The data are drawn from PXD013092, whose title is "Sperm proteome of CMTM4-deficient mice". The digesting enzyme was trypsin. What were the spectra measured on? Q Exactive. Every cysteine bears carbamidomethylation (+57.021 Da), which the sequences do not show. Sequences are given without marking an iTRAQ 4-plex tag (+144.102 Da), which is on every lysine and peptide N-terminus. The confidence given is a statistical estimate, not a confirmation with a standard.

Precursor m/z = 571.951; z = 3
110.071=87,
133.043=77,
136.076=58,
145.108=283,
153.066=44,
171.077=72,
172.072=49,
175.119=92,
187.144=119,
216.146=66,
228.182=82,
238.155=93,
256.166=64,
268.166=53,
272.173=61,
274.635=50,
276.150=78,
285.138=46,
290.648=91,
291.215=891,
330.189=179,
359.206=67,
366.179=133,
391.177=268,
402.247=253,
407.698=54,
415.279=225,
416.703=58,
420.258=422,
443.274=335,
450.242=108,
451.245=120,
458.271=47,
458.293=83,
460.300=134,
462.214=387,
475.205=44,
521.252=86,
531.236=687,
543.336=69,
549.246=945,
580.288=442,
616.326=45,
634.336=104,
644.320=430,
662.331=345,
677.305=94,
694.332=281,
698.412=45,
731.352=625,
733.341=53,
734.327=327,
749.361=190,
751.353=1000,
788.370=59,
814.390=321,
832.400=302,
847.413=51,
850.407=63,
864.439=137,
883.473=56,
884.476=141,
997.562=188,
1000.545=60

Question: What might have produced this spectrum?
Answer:
1. MDASLSTLGNCEK: 99%

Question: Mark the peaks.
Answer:
- y1, 291.215
- y2, 420.258
- y3, 580.288
- y3^2, 290.648
- y4, 694.332
- y5, 751.353
- y6, 864.439
- b1, 276.150
- b2, 391.177
- b3, 462.214
- b4, 549.246
- b5, 662.331
- b6, 749.361
- b7, 850.407
- y2-H2O, 402.247
- y4-NH3, 677.305
- y5-H2O, 733.341
- y5-NH3, 734.327
- y6-NH3, 847.413
- b4-H2O, 531.236
- b5-H2O, 644.320
- b6-H2O, 731.352
- b7-H2O, 832.400
- a4, 521.252
- a5, 634.336
- int(GN), 172.072
- imm C(cam), 133.043
- intact tag, 145.108